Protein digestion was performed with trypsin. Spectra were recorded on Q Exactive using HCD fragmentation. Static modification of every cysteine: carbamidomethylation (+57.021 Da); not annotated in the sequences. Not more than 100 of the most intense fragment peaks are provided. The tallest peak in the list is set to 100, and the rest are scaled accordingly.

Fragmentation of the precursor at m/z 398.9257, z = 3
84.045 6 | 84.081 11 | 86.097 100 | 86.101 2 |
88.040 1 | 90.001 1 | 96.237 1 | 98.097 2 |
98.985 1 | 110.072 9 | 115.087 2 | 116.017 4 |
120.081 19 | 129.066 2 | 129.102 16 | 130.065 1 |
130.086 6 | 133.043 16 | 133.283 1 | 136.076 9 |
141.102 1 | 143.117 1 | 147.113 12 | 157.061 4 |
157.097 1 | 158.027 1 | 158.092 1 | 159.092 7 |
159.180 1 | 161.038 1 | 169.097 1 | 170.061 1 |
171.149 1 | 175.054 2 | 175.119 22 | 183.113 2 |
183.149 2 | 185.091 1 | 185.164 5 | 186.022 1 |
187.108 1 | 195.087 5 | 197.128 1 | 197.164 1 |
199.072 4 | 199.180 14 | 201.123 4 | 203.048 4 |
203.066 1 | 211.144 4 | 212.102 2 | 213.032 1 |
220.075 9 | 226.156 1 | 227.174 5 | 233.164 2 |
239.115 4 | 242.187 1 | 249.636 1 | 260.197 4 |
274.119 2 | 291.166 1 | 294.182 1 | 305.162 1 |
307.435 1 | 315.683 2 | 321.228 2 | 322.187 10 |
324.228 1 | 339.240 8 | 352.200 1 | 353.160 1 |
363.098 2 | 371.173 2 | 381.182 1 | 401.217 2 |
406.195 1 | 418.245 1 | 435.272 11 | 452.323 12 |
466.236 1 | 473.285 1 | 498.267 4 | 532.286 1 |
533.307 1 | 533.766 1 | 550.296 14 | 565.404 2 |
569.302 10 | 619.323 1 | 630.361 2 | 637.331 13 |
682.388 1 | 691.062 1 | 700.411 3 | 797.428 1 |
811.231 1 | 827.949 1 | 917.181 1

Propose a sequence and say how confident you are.
KPILLPSWIK
Posterior probability: 99%
Other contenders: none in contention

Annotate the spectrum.
84.081 = Imm-K-NH3; 86.097 = Imm-L/I; 129.102 = y1-H2O; 130.086 = y1-NH3; 147.113 = y1; 159.092 = Imm-W; 226.156 = b2; 242.187 = y2-H2O; 260.197 = y2; 315.683 = y5(2+); 321.228 = b3-H2O; 324.228 = int PIL; 339.240 = b3; 353.160 = int PSW-H2O; 371.173 = int PSW; 452.323 = b4; 533.307 = y4; 565.404 = b5; 630.361 = y5

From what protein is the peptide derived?
DNA topoisomerase 2-binding protein 1 (TOPBP1, Q92547), residues 164 to 173.